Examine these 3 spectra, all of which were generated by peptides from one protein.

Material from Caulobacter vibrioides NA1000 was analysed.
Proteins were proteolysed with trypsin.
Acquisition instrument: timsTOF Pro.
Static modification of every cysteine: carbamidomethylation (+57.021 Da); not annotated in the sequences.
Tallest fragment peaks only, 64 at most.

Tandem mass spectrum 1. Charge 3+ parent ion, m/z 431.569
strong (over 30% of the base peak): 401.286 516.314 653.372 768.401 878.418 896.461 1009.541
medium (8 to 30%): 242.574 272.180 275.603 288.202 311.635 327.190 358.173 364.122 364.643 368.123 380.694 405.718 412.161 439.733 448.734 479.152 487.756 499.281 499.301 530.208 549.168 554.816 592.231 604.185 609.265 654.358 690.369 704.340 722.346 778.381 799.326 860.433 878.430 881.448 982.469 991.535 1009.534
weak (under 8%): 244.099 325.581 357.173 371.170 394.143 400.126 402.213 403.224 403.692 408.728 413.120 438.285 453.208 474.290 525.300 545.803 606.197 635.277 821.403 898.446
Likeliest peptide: SPVLQDHDLIR (near certain)
Fragment assignments: 288.202: y2, 401.286: y3, 516.314: y4, 653.372: y5, 327.190: y5++, 768.401: y6, 896.461: y7, 448.734: y7++, 1009.541: y8, 554.816: y9++, 525.300: b5, 499.281: y4-NH3, 439.733: y7-H2O++, 991.535: y8-H2O, 545.803: y9-H2O++, 368.123: int. DHD

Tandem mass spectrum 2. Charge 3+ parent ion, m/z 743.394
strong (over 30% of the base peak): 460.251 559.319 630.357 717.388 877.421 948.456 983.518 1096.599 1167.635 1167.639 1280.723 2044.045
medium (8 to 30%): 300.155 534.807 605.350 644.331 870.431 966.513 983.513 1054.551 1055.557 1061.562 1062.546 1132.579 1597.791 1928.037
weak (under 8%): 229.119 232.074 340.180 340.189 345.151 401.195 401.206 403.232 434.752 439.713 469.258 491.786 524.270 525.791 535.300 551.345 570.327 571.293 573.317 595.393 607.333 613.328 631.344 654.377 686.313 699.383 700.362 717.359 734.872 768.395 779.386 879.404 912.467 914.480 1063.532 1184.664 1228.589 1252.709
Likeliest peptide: AIDTSRPELLALACSAVGIDR (near certain)
Fragment assignments: 403.232: y3, 460.251: y4, 559.319: y5, 630.357: y6, 717.388: y7, 877.421: y8, 948.456: y9, 1132.579: y11, 2044.045: y19, 300.155: b3, 401.206: b4, 644.331: b6, 870.431: b8, 983.518: b9, 1096.599: b10, 1167.635: b11, 1280.723: b12, 613.328: y6-NH3, 699.383: y7-H2O, 700.362: y7-NH3, 229.119: int. ID, 232.074: int. AC, 340.189: int. PEL

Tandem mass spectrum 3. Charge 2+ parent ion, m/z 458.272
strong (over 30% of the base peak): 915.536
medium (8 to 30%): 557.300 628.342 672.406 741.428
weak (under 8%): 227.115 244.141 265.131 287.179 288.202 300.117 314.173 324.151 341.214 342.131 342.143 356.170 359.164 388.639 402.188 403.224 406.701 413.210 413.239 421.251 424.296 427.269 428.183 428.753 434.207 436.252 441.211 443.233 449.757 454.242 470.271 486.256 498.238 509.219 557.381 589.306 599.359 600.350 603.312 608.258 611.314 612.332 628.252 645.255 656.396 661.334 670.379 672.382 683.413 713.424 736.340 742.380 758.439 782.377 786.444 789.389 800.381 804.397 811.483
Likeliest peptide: SRDVVALR (near certain)
Fragment assignments: 288.202: y2, 557.381: y5, 672.406: y6, 244.141: b2, 359.164: b3, 557.300: b5, 628.342: b6, 741.428: b7, 811.483: y7-NH3, 227.115: b2-NH3, 342.143: b3-NH3, 441.211: b4-NH3, 611.314: b6-NH3, 600.350: a6, 449.757: parent-NH3++, 915.536: parent, 314.173: int. DVV, 470.271: int. RDVV

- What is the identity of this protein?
  Cell development regulator SpmY (spmY, A0A0H3C7R4).

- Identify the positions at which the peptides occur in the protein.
  SPVLQDHDLIR (93-103), SRDVVALR (162-169), AIDTSRPELLALACSAVGIDR (290-310).

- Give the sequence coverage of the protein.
  That is 40 of 361 residues, so 11%.